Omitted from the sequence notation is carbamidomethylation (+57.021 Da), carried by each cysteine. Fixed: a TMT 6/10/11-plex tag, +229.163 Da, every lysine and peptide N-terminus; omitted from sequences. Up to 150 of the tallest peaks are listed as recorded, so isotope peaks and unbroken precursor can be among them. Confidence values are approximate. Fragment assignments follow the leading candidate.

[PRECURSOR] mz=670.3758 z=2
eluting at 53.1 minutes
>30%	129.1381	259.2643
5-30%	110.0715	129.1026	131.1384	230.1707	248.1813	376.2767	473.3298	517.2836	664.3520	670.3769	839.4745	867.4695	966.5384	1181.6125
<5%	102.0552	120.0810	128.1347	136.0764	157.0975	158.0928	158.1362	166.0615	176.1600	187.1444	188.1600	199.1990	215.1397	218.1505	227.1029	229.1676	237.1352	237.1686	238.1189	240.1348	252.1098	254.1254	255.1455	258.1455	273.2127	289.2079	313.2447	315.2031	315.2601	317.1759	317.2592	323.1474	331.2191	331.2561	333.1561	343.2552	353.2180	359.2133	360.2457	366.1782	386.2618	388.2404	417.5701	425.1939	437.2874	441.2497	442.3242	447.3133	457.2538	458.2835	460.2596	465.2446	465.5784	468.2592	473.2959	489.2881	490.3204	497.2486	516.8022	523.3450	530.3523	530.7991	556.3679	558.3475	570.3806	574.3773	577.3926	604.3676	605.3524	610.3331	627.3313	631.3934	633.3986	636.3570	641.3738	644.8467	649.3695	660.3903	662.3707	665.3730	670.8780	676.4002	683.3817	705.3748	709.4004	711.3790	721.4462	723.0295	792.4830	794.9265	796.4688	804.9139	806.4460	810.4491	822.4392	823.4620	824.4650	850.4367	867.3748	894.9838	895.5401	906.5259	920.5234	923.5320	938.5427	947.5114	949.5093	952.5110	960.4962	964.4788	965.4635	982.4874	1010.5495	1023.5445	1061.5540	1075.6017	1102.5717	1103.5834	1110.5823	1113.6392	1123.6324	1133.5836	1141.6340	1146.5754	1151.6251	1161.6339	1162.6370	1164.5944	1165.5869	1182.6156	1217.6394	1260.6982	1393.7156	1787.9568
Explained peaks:
m/z 102.0552: Imm-E
m/z 120.0810: Imm-F
m/z 128.1347: tag reporter
m/z 129.1381: tag reporter
m/z 131.1384: tag reporter
m/z 230.1707: tag ion
m/z 289.2079: a1
m/z 360.2457: a2
m/z 376.2767: y1
m/z 388.2404: b2
m/z 473.2959: y2-NH3
m/z 489.2881: a3
m/z 490.3204: y2
m/z 517.2836: b3
m/z 636.3570: a4
m/z 664.3520: b4
m/z 670.3769: precursor++
m/z 670.8780: precursor++ 13C
m/z 676.4002: y3
m/z 806.4460: y4-NH3
m/z 822.4392: a5
m/z 823.4620: y4
m/z 824.4650: y4 13C
m/z 850.4367: b5
m/z 952.5110: y5
m/z 964.4788: b6
m/z 1023.5445: y6
Peptide call: SAEFWNK (confident, 99%)
Molecular formula: C57[13C]8H96N12[15N]2O16; Calculated mass: 1338.7338 Da; Matched intensity: 35%; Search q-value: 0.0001; Protein: Uncharacterized N-acetyltransferase YlbP (ylbP, O34468); Species: Bacillus subtilis; Measured neutral mass: 1338.737 Da; Order not fixed by the main ion series: none

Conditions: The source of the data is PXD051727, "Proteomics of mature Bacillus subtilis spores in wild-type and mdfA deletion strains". organism=Bacillus subtilis PY79. The study asks how metabolic differentiation during sporulation, which depends on the mdfA (yjbA) gene, affects the proteome of mature Bacillus subtilis spores. Wild-type and mdfA deletion spores were labelled with two TMT10plex tags (129C and 130N), combined, and split into eight high-pH reversed-phase fractions. Digestion protease: trypsin. Tandem mass spectra were obtained on Orbitrap Fusion.